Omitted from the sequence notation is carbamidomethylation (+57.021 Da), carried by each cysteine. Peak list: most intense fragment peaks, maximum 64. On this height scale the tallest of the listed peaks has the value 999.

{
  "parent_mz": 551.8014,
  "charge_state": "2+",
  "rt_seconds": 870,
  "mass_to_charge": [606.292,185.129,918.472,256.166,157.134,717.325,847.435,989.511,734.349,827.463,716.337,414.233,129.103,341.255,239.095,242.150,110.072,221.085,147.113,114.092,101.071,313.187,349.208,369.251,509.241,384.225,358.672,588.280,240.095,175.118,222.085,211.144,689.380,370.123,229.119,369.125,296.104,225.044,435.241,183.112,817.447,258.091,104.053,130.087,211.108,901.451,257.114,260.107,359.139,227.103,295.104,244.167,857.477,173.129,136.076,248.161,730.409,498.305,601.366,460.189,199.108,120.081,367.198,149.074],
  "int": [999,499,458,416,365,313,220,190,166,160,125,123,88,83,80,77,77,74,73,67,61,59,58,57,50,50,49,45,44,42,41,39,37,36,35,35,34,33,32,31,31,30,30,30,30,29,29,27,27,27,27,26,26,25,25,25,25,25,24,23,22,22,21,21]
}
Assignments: 147.113 y(1) +K, 248.161 y(2) +T, 349.208 y(3) +T, 509.241 y(4) +C, 606.292 y(5) +P, 734.349 y(6) +Q, 847.435 y(7) +L, 918.472 y(8) +A, 989.511 y(9) +A, 185.129 b(2) +LA, 256.166 b(3) +A, 369.251 b(4) +L, 129.103 y(1)-H2O, 130.087 y(1)-NH3, 588.280 y(5)-H2O, 716.337 y(6)-H2O, 717.325 y(6)-NH3, 358.672 y(6)-H2O^2, 901.451 y(8)-NH3, 157.134 a(2), 341.255 a(4), 242.150 internal-LQ, 258.091 internal-PC, 313.187 internal-ALQ, 359.139 internal-PCT, 384.225 internal-AALQ, 460.189 internal-PCTT, 101.071 immonium Q
Candidate: LAALQPCTTK
Match probability: 0.99
Runners-up: -
Bond coverage: 9 of 9; Protein: Regulator of sigma D (VC_0330, Q9KV28); Measured neutral mass: 1101.588 Da; Order not fixed by the main ion series: none

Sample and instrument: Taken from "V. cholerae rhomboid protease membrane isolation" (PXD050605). The sample under study is from Vibrio cholerae O1 biovar El Tor str. N16961. Sample details: strain: N16961; material: membrane fraction; fraction: gel band 10. Proteolytic enzyme: trypsin. Measurements were performed with Orbitrap Fusion Lumos as the instrument.